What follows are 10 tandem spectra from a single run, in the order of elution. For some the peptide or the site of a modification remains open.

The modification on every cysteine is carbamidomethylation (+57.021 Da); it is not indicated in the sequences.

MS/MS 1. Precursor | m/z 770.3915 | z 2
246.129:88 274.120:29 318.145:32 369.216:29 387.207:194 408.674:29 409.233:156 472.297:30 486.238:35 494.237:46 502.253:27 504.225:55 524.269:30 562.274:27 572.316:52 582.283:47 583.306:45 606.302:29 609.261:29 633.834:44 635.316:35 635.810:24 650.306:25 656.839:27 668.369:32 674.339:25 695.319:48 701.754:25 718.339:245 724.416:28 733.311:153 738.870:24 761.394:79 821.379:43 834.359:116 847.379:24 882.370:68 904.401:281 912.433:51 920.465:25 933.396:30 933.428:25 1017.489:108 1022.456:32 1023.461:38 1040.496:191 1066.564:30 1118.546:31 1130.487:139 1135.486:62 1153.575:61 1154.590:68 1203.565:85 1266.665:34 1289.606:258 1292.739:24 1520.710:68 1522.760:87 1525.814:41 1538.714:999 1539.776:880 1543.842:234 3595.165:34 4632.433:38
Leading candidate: CLLIQEDKTYEK
Estimated probability: 0.90
Fragment matches:
ion	m/z
y5	668.369
y7	912.433
y8	1040.496
y9	1153.575
y10	1266.665
y10++	633.834
b2	274.120
b3	387.207
y8-NH3	1023.461
a2	246.129
prec-H2O++	761.394
prec	1539.776

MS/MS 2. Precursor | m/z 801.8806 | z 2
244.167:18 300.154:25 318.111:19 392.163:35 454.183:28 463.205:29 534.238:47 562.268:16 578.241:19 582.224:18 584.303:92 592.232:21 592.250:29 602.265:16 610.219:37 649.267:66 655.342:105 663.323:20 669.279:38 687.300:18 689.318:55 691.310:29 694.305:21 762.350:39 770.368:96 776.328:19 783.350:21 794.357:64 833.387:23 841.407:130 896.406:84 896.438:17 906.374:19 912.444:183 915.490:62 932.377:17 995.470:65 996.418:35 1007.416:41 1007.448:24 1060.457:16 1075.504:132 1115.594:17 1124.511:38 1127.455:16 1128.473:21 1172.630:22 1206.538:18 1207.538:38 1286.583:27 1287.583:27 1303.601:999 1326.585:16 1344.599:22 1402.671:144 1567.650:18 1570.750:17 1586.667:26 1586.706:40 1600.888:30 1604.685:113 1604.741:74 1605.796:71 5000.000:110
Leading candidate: AEVPMYAADAPDQPK
Estimated probability: 0.99
Fragment matches:
ion	m/z
y2	244.167
y5	584.303
y6	655.342
y7	770.368
y8	841.407
y9	912.444
y10	1075.504
y11	1206.538
y12	1303.601
y13	1402.671
b3	300.154
b6	691.310
b7	762.350
b8	833.387
y12-NH3	1286.583
internal PMY	392.163
internal PMYA	463.205
internal PMYAA	534.238
internal PMYAAD	649.267
y12-NH3 13C	1287.583

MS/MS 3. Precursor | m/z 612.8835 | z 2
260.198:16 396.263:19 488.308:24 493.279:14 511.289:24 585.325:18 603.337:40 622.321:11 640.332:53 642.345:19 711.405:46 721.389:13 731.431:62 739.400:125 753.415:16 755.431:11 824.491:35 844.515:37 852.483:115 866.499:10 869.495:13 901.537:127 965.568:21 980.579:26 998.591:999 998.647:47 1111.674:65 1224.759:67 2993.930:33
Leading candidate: LLPGLKDEVLK
Estimated probability: 0.99
Fragment matches:
ion	m/z
y2	260.198
y4	488.308
y5	603.337
y6	731.431
y7	844.515
y8	901.537
y9	998.591
y10	1111.674
b8	866.499
b9	965.568
y5-H2O	585.325
y9-H2O	980.579
prec	1224.759
internal PGLK	396.263
internal PGLKD	511.289
internal PGLKDE	640.332

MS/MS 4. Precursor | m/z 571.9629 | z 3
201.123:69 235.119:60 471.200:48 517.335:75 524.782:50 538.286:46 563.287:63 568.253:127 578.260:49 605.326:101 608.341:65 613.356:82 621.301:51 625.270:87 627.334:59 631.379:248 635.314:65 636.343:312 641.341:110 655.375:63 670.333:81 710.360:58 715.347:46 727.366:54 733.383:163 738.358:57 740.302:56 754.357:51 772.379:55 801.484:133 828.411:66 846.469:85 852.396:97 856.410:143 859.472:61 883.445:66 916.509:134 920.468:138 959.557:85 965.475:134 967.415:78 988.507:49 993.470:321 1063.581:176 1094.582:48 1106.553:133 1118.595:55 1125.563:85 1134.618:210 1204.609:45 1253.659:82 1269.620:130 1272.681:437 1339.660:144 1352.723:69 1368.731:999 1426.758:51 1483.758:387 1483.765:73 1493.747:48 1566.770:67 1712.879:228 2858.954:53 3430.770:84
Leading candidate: TWRPWEHIYALNK
Estimated probability: 0.90
Fragment matches:
ion	m/z
y5	608.341
y11	1426.758
y12+++	538.286
b5	727.366
b6	856.410
b7	993.470
b8	1106.553
b9	1269.620
b9++	635.314
a6	828.411
a7	965.475
Probably co-isolated: DIDPHAFDGLNKLEK (3+, m/z 571.29): y4 517.335, b5 578.260, y5 631.379, y7 801.484, y8 916.509, y9 1063.581, y10 1134.618, y12 1368.731, y13 1483.758

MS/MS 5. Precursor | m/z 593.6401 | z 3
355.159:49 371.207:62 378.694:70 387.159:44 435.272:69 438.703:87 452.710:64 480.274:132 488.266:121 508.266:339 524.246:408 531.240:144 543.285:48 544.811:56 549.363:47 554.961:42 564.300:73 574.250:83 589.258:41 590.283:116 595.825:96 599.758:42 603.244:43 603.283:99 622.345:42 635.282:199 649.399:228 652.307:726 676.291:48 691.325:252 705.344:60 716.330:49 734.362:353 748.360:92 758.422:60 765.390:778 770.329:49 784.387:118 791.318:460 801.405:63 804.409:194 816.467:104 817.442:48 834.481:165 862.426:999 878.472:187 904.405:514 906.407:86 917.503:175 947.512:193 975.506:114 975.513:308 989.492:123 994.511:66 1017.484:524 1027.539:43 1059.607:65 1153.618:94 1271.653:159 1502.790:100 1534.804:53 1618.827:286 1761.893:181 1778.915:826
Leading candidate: LYPTQMQIITGANGSGK
Estimated probability: 0.85
Fragment matches:
ion	m/z
y7	590.283
y8	691.325
y9	804.409
y10	917.503
y15	1502.790
b6	734.362
b7	862.426
b8	975.506
y11-H2O	1027.539
b6-H2O	716.330
a8	947.512
prec	1778.915
Probably co-isolated: STSRDEDLLLQDFSR (3+, m/z 594.63): y4 524.246, y5 652.307, b6 676.291, y6 765.390, b7 791.318, y7 878.472, b8 904.405, b9 1017.484

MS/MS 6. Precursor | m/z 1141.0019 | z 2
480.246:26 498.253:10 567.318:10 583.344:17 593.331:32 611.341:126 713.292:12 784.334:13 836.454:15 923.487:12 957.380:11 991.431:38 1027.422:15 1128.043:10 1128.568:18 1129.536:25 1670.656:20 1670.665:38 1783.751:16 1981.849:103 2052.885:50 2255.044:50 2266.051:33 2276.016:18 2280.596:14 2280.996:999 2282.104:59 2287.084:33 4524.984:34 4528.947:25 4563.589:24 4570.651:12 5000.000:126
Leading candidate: LDAPTLPQSSEDAGDADEMYR
Estimated probability: 0.90
Fragment matches:
ion	m/z
y5	713.292
y6	784.334
y9	1027.422
y15	1670.656
y16	1783.751
y18	1981.849
y18++	991.431
y19	2052.885
b5	498.253
b6	611.341
b8	836.454
b9	923.487
b5-H2O	480.246
b6-H2O	593.331
a6	583.344
prec	2280.996

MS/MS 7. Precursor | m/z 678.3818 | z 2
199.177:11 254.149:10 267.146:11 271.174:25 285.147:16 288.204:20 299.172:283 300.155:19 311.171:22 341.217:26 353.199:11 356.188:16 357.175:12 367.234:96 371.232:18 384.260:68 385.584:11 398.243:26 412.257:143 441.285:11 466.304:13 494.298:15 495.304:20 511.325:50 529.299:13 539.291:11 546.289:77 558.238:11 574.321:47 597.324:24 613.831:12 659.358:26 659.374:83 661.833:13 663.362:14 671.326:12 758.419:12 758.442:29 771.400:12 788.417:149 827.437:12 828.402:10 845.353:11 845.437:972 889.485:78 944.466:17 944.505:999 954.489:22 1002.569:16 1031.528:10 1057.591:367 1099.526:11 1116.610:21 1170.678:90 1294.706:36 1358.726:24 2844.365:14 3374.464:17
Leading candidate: ANLIVGEIEELR
Estimated probability: 0.99
Fragment matches:
ion	m/z
y2	288.204
y4	546.289
y5	659.374
y6	788.417
y7	845.437
y8	944.505
y9	1057.591
y9++	529.299
y10	1170.678
b3	299.172
b4	412.257
b5	511.325
b5-NH3	494.298
a3	271.174
a4	384.260
internal GEI	300.155
internal NLI	341.217
Probably co-isolated: LQNIMAIANELK (2+, m/z 679.38): y5 574.321, y7 758.442, y8 889.485, y9 1002.569, y10 1116.610

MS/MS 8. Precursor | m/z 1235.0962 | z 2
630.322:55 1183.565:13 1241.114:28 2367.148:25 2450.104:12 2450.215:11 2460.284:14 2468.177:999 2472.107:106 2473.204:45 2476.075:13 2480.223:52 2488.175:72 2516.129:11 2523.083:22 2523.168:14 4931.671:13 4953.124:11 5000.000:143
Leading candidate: (pyro)-QPKEELLCEECDILVPAASER
Estimated probability: 0.60
Fragment matches:
ion	m/z
y6	630.322

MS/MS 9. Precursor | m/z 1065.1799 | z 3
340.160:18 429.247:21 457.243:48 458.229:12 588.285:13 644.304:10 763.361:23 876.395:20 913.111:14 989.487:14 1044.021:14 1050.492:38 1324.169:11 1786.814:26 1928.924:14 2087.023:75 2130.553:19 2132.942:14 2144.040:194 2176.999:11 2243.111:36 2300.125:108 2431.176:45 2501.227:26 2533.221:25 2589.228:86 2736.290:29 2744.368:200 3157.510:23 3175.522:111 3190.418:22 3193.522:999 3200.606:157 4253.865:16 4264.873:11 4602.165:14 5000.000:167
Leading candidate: LDAGTFGTMGVGPGFAIAAAVYCQDHEPGKR
Estimated probability: 0.60
Fragment matches:
ion	m/z
y19	2087.023
y19++	1044.021
y20	2144.040
y21	2243.111
y22	2300.125
y23	2431.176
y25	2589.228
y26	2736.290
b5	458.229
b8	763.361
b11	1050.492
b7-H2O	644.304
b9-H2O	876.395
prec	3193.522

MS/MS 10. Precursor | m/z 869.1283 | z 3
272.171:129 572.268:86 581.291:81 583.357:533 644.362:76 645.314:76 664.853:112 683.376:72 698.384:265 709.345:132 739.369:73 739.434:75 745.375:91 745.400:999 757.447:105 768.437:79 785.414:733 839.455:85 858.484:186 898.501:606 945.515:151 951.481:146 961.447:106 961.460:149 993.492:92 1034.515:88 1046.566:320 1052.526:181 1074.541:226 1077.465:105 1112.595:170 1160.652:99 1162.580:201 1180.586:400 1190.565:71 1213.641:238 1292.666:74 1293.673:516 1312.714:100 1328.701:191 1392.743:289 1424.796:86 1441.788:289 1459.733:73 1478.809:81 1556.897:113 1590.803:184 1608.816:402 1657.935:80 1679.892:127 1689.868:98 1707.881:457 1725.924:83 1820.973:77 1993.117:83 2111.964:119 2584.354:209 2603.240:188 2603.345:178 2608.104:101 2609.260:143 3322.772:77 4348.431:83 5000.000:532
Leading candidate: ITHEIDELTQIVTDVISDPTLPR
Estimated probability: 0.99
Fragment matches:
ion	m/z
y2	272.171
y5	583.357
y6	698.384
y7	785.414
y8	898.501
y10	1112.595
y11	1213.641
y12	1312.714
b6	709.345
b8	951.481
b9	1052.526
b10	1180.586
b11	1293.673
b12	1392.743
b14	1608.816
b15	1707.881
b16	1820.973
b9-H2O	1034.515
b10-H2O	1162.580
b14-H2O	1590.803
b15-H2O	1689.868
a15	1679.892

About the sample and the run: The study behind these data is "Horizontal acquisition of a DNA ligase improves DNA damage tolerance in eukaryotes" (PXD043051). This one is from Adineta vaga. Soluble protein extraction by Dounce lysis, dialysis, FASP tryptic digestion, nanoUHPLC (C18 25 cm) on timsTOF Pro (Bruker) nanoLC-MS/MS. Sample conditions: material: whole animal soluble protein extract. For digestion, trypsin was used. Note that the instrument was timsTOF Pro.